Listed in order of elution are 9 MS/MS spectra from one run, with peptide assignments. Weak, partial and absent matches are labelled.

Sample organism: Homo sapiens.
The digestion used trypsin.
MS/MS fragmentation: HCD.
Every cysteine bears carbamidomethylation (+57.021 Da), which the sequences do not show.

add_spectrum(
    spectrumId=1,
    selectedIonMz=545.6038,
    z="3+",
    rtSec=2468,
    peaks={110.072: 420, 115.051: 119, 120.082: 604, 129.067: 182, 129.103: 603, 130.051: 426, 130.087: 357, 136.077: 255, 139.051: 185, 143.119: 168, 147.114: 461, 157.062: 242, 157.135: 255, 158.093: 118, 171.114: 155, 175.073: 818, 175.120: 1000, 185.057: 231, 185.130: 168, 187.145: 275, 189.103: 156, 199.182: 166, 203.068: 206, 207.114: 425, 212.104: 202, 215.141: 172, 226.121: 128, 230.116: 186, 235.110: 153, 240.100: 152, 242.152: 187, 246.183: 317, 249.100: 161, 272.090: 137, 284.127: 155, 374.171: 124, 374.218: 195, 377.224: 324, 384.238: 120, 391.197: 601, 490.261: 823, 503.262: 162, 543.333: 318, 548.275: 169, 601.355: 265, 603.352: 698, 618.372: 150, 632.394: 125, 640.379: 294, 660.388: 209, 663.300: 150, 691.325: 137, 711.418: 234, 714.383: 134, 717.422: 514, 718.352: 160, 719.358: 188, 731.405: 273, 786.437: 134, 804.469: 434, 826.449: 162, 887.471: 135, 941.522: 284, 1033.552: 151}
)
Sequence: DSSFEQHSVQIMVK
Conf.: 99%
Runners-up: n/a
Modifications: none; Precursor error: +7.7 ppm; Observed mass: 1633.790 Da
Peak assignments:
* 175.073 = a2
* 120.082 = F immonium
* 129.103 = y1-H2O
* 147.114 = y1
* 804.469 = y7
* 110.072 = H immonium
* 130.087 = y1-NH3
* 377.224 = y3
* 246.183 = y2
* 941.522 = y8
* 185.057 = b2-H2O
* 203.068 = b2
* 618.372 = y5
* 272.090 = b3-H2O

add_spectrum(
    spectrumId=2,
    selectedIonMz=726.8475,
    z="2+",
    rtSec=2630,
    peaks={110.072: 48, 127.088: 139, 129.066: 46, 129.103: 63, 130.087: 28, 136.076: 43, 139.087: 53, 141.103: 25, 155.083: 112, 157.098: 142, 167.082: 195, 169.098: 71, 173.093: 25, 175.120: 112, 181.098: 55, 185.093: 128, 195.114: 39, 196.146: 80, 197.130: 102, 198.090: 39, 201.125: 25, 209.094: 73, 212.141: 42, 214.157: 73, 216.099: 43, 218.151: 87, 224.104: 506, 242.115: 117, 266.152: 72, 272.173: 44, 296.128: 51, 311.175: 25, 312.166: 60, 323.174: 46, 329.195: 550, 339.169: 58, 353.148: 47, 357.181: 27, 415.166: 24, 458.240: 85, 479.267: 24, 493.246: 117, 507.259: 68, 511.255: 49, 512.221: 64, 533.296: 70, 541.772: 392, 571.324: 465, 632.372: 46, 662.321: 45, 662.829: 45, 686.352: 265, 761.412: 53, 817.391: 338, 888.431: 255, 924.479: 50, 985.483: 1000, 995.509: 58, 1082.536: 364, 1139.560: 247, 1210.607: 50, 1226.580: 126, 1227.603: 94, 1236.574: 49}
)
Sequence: [+42.0106]-SPSGPPAMDLEGPR
Conf.: 99%
Runners-up: n/a
Modifications: acetylation on the N-terminus; Precursor error: +6.2 ppm; Observed mass: 1451.680 Da
Peak assignments:
* 985.483 = y9
* 329.195 = y3
* 224.104 = int PSG-H2O
* 571.324 = y5
* 541.772 = y10++
* 1082.536 = y10
* 817.391 = y7
* 686.352 = y6
* 888.431 = y8
* 1139.560 = y11
* 167.082 = int PS-H2O
* 157.098 = int PS-CO
* 127.088 = int GP-CO
* 185.093 = int PS
* 493.246 = y9++
* 242.115 = int PSG
* 155.083 = int GP
* 175.120 = y1
* 458.240 = y4
* 209.094 = b2-H2O
* 266.152 = int PPA
* 169.098 = int PA
* 507.259 = int PSGPPA
* 512.221 = int PPAMD
* 312.166 = y3-NH3
* 339.169 = int PSGP
* 296.128 = b3-H2O
* 353.148 = b4-H2O
* 323.174 = int GPPA
* 662.321 = y13++
* 272.173 = y2
* 195.114 = int PP
* 141.103 = int PA-CO
* 415.166 = int PAMD

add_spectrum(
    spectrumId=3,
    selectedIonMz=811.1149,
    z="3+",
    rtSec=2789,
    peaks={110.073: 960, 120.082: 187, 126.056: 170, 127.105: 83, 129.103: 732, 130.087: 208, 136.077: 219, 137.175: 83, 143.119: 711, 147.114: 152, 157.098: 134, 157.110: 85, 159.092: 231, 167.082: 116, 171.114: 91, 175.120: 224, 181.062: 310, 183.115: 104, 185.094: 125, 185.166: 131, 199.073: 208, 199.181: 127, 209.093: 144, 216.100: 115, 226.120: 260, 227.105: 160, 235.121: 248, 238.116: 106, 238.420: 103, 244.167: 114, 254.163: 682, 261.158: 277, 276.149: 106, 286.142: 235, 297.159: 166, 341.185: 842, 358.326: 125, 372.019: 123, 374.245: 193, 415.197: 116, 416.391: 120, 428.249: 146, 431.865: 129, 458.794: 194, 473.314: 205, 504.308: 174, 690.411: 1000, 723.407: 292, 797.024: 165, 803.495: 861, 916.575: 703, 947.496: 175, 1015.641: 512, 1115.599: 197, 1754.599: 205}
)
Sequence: RPHLSVILVGENPASHSYVLNK as its M+1 isotope
Conf.: 55%
Runners-up: RPHLSVILVGEN[+0.9840]PASHSYVLNK, probability 35%
The 1 Da shift has two readings: isotope or deamidation.
Observed mass: 2430.323 Da (M+1 peak)
Peak assignments (top candidate):
* 690.411 = b6
* 110.073 = H immonium
* 803.495 = b7
* 129.103 = y1-H2O
* 916.575 = b8
* 254.163 = b2
* 1015.641 = b9
* 723.407 = y6
* 261.158 = y2
* 235.121 = int PH
* 286.142 = int VGE
* 136.077 = Y immonium
* 130.087 = y1-NH3
* 473.314 = y4
* 1115.599 = y10
* 458.794 = b8++
* 374.245 = y3
* 947.496 = y8
* 504.308 = b4
* 147.114 = y1
* 157.098 = int VG

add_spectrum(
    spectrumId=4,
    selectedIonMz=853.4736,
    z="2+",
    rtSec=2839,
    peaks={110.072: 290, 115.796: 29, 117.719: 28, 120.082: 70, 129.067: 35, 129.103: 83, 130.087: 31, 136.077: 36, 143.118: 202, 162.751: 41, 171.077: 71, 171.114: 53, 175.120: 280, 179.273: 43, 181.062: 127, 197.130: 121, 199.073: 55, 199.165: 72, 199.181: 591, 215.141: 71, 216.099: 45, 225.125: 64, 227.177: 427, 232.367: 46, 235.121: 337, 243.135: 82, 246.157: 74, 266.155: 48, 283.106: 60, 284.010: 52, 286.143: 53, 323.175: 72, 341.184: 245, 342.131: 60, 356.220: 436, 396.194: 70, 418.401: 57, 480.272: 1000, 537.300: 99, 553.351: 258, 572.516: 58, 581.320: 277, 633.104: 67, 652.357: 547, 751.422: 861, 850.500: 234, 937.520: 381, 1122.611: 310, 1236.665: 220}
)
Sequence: IIEINGQSVVATPHAR as its M+1 isotope
Conf.: 60%
Runners-up: IIEIN[+0.9840]GQSVVATPHAR, probability 25%
The 1 Da shift has two readings: isotope or deamidation.
Observed mass: 1704.933 Da (M+1 peak)
Peak assignments (top candidate):
* 480.272 = y4
* 751.422 = y7
* 199.181 = a2
* 652.357 = y6
* 356.220 = b3
* 227.177 = b2
* 937.520 = y9
* 235.121 = int PH
* 1122.611 = y11
* 110.072 = H immonium
* 175.120 = y1
* 581.320 = y5
* 850.500 = y8
* 1236.665 = y12
* 143.118 = int VA-CO
* 243.135 = int IE
* 246.157 = y2
* 215.141 = int IE-CO
* 225.125 = int IE-H2O
* 171.114 = int VA
* 216.099 = int QS

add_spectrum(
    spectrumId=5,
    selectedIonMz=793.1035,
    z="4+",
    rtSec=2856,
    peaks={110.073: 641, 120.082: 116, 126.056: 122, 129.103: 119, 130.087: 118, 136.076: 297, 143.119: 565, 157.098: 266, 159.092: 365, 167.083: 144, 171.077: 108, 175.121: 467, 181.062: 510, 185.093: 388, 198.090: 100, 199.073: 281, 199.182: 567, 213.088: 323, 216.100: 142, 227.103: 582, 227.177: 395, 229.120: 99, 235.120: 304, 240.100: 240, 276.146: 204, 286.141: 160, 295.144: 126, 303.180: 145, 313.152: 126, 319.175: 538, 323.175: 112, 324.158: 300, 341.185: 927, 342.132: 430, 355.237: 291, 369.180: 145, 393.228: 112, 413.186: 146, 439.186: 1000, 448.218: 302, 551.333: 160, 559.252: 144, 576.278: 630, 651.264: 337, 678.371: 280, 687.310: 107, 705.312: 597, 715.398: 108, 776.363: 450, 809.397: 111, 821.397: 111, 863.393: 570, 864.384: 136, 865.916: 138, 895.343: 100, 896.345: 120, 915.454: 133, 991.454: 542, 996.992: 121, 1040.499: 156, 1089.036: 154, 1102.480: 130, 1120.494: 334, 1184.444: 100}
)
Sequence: LLQPPEDPDEDSDSPEWVEGASAEQEGSR
Conf.: 90%
Runners-up: n/a
Modifications: none; Precursor error: +6.5 ppm; Observed mass: 3168.385 Da
Peak assignments:
* 439.186 = int PPED
* 576.278 = y5
* 863.393 = y8
* 199.182 = a2
* 991.454 = y10
* 319.175 = y3
* 175.121 = y1
* 776.363 = y7
* 342.132 = int PED
* 227.177 = b2
* 159.092 = W immonium
* 651.264 = int PPEDPD
* 1120.494 = y11
* 448.218 = y4
* 324.158 = int PPE
* 355.237 = b3
* 286.141 = int VEG
* 413.186 = int PEW
* 559.252 = y5-NH3
* 216.100 = y4-NH3++
* 1102.480 = y11-H2O
* 323.175 = int QPP
* 687.310 = y6-H2O

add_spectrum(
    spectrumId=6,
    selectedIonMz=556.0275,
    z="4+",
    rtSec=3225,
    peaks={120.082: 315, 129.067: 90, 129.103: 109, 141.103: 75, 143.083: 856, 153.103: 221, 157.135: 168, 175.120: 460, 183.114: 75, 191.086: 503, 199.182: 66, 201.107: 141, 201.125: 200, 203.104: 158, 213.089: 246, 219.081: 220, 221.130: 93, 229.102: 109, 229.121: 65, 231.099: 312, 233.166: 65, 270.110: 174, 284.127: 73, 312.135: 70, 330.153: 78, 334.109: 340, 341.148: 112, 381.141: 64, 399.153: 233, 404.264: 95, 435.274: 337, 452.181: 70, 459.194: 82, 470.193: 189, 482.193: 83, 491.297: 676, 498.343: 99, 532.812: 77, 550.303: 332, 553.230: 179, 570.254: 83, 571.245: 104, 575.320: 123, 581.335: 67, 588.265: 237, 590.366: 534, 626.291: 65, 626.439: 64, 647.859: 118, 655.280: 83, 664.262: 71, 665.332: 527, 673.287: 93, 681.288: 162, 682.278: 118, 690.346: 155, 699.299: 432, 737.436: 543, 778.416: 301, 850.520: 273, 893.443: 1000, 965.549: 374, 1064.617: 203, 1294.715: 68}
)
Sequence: APDGETQPMTEVDLFVSTKR
Conf.: 99%
Runners-up: n/a
Modifications: none; Precursor error: +3.4 ppm; Observed mass: 2220.081 Da
Peak assignments:
* 491.297 = y4
* 737.436 = y6
* 590.366 = y5
* 175.120 = y1
* 699.299 = b7
* 965.549 = y8
* 120.082 = F immonium
* 850.520 = y7
* 399.153 = int PDGE
* 1064.617 = y9
* 470.193 = b5
* 553.230 = b6-H2O
* 270.110 = int PDG
* 681.288 = b7-H2O
* 682.278 = b7-NH3
* 647.859 = y11++
* 341.148 = b4
* 571.245 = b6
* 404.264 = y3
* 673.287 = int PMTEVD
* 459.194 = int PMTE
* 330.153 = int PMT
* 532.812 = y9++
* 141.103 = a2
* 284.127 = b3
* 452.181 = b5-H2O
* 1294.715 = y11

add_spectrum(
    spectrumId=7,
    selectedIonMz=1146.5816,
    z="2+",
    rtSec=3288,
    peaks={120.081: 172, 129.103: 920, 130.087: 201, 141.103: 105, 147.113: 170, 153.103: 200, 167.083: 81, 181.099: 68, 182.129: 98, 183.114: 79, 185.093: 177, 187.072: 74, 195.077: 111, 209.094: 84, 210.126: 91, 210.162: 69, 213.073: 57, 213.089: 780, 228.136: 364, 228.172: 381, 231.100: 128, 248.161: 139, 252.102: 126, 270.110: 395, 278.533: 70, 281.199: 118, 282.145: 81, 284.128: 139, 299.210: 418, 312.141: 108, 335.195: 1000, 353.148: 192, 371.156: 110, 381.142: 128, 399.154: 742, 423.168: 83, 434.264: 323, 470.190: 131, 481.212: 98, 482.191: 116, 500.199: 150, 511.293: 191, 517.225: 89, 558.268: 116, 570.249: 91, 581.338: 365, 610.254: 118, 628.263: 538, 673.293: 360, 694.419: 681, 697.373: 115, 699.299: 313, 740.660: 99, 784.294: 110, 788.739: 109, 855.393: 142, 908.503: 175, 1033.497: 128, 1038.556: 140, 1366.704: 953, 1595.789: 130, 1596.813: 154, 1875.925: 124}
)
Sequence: VKAPDGETQPMTEVDLFVSTK
Conf.: 99%
Runners-up: n/a
Modifications: none; Precursor error: +5.7 ppm; Observed mass: 2291.149 Da
Peak assignments:
* 335.195 = y3
* 1366.704 = y12
* 129.103 = y1-H2O
* 399.154 = int PDGE
* 694.419 = y6
* 628.263 = int PDGETQ
* 299.210 = b3
* 270.110 = int PDG
* 228.172 = b2
* 581.338 = y5
* 673.293 = int PMTEVD
* 434.264 = y4
* 130.087 = y1-NH3
* 511.293 = b5
* 908.503 = y8
* 120.081 = F immonium
* 147.113 = y1
* 500.199 = int PDGET
* 284.128 = int APD
* 248.161 = y2
* 1595.789 = y14
* 281.199 = b3-H2O
* 210.162 = b2-H2O

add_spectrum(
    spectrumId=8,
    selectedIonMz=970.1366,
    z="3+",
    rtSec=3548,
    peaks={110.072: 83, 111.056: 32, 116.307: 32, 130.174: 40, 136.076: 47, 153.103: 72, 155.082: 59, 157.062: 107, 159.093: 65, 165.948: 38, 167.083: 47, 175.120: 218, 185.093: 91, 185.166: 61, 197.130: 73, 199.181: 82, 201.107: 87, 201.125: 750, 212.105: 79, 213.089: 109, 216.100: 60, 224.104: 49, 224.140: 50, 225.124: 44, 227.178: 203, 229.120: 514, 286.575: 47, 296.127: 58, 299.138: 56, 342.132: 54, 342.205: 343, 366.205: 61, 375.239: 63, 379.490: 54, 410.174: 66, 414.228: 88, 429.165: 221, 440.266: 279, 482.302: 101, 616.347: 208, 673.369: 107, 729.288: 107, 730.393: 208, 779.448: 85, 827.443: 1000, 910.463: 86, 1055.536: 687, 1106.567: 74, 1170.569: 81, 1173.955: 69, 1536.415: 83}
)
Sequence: [+42.0106]-DILVPSEDLTPDSQWDPMPGGPGSLSR
Conf.: 90%
Runners-up: n/a
Modifications: acetylation on the N-terminus; Precursor error: +9.7 ppm; Observed mass: 2907.388 Da
Peak assignments:
* 827.443 = y9
* 1055.536 = y11
* 429.165 = int PSED
* 175.120 = y1
* 730.393 = y8
* 616.347 = y6
* 673.369 = y7
* 729.288 = int PDSQWD
* 414.228 = y9++
* 1170.569 = y12
* 212.105 = int PGG
* 159.093 = W immonium
* 375.239 = y3
* 366.205 = b3-H2O
* 299.138 = int GPGS

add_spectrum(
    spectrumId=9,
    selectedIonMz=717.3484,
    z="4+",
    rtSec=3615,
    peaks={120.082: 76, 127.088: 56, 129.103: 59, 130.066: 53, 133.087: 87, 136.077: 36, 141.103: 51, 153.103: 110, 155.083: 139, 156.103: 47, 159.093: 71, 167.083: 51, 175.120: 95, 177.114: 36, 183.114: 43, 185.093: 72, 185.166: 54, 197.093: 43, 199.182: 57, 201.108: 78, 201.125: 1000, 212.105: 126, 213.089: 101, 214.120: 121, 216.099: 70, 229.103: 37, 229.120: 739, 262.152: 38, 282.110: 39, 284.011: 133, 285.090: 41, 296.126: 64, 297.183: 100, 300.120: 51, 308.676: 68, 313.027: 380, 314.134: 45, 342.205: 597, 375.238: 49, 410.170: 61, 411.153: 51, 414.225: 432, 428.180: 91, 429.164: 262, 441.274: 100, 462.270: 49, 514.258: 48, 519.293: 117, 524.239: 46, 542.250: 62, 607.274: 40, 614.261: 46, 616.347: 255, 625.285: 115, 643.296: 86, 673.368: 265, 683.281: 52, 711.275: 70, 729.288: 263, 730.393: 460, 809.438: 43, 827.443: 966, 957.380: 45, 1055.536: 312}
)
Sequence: DILVPSEDLTPDSQWDPMPGGPGSLSR
Conf.: 99%
Runners-up: n/a
Modifications: none; Precursor error: +5.4 ppm; Observed mass: 2865.364 Da
Peak assignments:
* 201.125 = a2
* 827.443 = y9
* 229.120 = b2
* 342.205 = b3
* 730.393 = y8
* 414.225 = y9++
* 1055.536 = y11
* 673.368 = y7
* 729.288 = int PDSQWD
* 429.164 = int PSED
* 616.347 = y6
* 155.083 = int PG
* 212.105 = int PGG
* 519.293 = y5
* 213.089 = int PD
* 441.274 = b4
* 175.120 = y1
* 428.180 = int PDSQ
* 643.296 = int PSEDLT
* 201.108 = int PM-CO
* 185.093 = int PS
* 159.093 = W immonium
* 216.099 = int SQ
* 308.676 = y6++
* 296.126 = int PSE-H2O
* 542.250 = int PSEDL
* 127.088 = int PG-CO
* 300.120 = int PDS
* 167.083 = int PS-H2O
* 462.270 = y4
* 375.238 = y3
* 614.261 = int PDSQW
* 314.134 = int PSE
* 809.438 = y9-H2O
* 282.110 = int PDS-H2O
* 262.152 = y2
* 229.103 = int PM